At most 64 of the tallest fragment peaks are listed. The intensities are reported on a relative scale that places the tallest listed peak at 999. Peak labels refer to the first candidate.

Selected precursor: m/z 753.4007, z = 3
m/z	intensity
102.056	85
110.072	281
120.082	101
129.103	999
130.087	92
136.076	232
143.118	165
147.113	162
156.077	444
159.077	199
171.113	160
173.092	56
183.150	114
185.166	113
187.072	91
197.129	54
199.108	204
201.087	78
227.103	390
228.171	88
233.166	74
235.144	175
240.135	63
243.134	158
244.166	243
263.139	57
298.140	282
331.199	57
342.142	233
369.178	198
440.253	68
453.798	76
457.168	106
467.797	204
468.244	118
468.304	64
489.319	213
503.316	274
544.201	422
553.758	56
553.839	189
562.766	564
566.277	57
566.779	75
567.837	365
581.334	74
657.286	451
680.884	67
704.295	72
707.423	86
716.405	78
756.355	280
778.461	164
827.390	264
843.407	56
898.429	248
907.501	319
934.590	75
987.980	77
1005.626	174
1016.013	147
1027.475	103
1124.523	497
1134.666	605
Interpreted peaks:
102.056,imm E
110.072,imm H
143.118,internal AV-CO
156.077,y1
159.077,internal GE-CO
171.113,internal AV
173.092,internal AT
187.072,internal GE
197.129,internal VP
199.108,internal EP-CO
201.087,internal AE
227.103,internal EP
228.171,b2
298.140,internal AEP
342.142,y3
369.178,internal AAEP
457.168,y4
467.797,b9++
468.244,internal PEAAV
503.316,b10++
544.201,y5
553.758,y11-H2O++
562.766,y11++
567.837,b11++
581.334,internal PEAAVI
657.286,y6
680.884,b13++
716.405,b14++
756.355,y7
827.390,y8
898.429,y9
934.590,b9
1005.626,b10
1016.013,y20++
1027.475,y10
1124.523,y11
1134.666,b11
Peptide call: KVPRLPATAAEPEAAVISN(+0.98)GEH
Confidence in the match: confident, 99%
PTMs: deamidation on N19 | Calculated mass: 2257.1703 Da | Precursor mass error: +4.4 ppm | Explained intensity: 66% | Backbone bonds with an ion: 13 of 21 | From protein: Hydroxymethylglutaryl-CoA synthase, cytoplasmic (HMGCS1, Q01581) | Protein's organism: Homo sapiens

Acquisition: The origin of the sample is Homo sapiens. The sample: method: Q Exactive, LC-MS/MS. Fragmentation method: HCD.